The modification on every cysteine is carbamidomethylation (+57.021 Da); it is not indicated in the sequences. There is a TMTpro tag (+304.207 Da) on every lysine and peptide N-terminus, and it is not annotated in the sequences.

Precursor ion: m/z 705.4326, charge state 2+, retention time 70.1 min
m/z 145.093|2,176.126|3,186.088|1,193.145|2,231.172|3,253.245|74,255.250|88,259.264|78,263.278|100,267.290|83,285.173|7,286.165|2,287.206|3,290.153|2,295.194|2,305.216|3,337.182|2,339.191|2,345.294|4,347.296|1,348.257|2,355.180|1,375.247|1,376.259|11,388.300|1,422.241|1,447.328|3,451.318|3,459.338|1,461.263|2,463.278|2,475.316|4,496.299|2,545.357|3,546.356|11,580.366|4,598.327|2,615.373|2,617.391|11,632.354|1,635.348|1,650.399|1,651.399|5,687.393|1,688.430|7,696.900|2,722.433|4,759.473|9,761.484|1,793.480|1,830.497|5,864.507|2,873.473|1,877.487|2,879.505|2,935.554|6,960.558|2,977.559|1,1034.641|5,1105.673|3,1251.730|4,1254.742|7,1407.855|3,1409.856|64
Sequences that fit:
1. AVAAAAAEK (0.90)
Monoisotopic mass: 1408.8535 Da
Precursor error: -2.0 ppm
Share of listed intensity explained: 23%
Backbone bonds with an ion: 8 of 8
Residues whose order the peaks leave open: none
What each peak is: y1 (451.318); y2 (580.366); y3 (651.399); y4 (722.433); y5 (793.480); y6 (864.507); y7 (935.554); b1 (376.259); b2 (475.316); b3 (546.356); b4 (617.391); b5 (688.430); b6 (759.473); b7 (830.497); a1 (348.257); a2 (447.328); parent (1409.856); tag ion (305.216)

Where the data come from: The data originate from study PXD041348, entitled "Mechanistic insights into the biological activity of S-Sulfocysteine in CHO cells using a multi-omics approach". The sample was sourced from Cricetulus griseus. Sample details: run type: fraction series; strain: CHO-K1 GS; material: cells; extract: tryptic peptides, high pH reversed-phase fraction; fraction: fraction 3. Digestion protease: trypsin. Run on timsTOF Pro.